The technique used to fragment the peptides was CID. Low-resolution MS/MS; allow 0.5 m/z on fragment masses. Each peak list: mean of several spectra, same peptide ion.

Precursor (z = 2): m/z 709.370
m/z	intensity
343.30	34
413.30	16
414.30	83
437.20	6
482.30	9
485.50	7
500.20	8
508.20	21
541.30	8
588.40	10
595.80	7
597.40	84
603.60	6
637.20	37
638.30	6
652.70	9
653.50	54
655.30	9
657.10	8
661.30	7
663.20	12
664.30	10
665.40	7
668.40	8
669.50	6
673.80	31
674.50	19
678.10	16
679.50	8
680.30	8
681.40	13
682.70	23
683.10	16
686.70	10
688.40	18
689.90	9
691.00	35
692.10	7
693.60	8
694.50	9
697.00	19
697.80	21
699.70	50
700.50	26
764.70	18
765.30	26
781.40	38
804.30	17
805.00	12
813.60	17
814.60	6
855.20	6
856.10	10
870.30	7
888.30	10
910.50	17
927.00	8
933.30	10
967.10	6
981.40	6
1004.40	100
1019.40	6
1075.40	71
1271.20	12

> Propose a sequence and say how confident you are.
  Q(pyro)LPDAEQPAAAPVK, probability 99%

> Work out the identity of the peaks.
| m/z | ion |
|---|---|
| 343.30 | y3 +PVK |
| 414.30 | y4 +A |
| 653.50 | y7 +PAA |
| 781.40 | y8 +Q |
| 910.50 | y9 +E |
| 981.40 | y10 +A |
| 597.40 | y12²⁺ +PD |
| 437.20 | b4 |
| 508.20 | b5 +A |
| 637.20 | b6 +E |
| 765.30 | b7 +Q |
| 933.30 | b9 +PA |
| 1004.40 | b10 +A |
| 1075.40 | b11 +A |
| 588.40 | y12-H2O²⁺ |
| 638.30 | b6 isotope |

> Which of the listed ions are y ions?
y3, y4, y7, y8, y9, y10 and y12.

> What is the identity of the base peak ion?
Identity of m/z 1004.40: b10 - the first 10 residues (QLPDAEQPAA), charge 1+.

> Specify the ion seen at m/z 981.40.
m/z 981.40: y10, the last 10 residues (AEQPAAAPVK), charge 1+.